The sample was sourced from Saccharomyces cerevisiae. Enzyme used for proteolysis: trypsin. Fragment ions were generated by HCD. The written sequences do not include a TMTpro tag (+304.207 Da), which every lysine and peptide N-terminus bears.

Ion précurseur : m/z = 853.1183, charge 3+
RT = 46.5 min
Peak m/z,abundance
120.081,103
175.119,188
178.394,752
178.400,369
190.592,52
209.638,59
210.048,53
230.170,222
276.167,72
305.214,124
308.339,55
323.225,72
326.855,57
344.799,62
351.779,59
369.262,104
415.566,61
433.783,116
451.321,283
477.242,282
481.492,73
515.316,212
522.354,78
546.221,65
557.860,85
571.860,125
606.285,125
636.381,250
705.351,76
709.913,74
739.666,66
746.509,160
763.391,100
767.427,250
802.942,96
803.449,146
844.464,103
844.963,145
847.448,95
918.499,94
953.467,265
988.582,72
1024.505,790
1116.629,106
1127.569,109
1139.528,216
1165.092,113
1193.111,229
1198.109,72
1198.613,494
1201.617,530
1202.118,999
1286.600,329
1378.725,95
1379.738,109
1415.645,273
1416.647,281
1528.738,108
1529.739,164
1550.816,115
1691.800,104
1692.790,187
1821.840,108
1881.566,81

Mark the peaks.
120.081 [immonium F] | 175.119 [y1] | 276.167 [y2] | 305.214 [whole tag] | 369.262 [b1^2+] | 433.783 [b2^2+] | 477.242 [y4] | 515.316 [b3^2+] | 571.860 [b4^2+] | 606.285 [y5] | 636.381 [b5^2+] | 705.351 [y6] | 709.913 [b6^2+] | 767.427 [b7^2+] | 802.942 [b8^2+] | 803.449 [b8^2+ isotope] | 844.464 [b9-H2O^2+] | 844.963 [b9-NH3^2+] | 847.448 [parent-NH3^3+] | 918.499 [b10-NH3^2+] | 953.467 [y8] | 1024.505 [y9] | 1139.528 [y10] | 1286.600 [y11] | 1415.645 [y12] | 1416.647 [y12 isotope] | 1528.738 [y13] | 1529.739 [y13 isotope] | 1691.800 [y14] | 1692.790 [y14 isotope]

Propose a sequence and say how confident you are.
KEYLEFDATFVESNTR [0.99]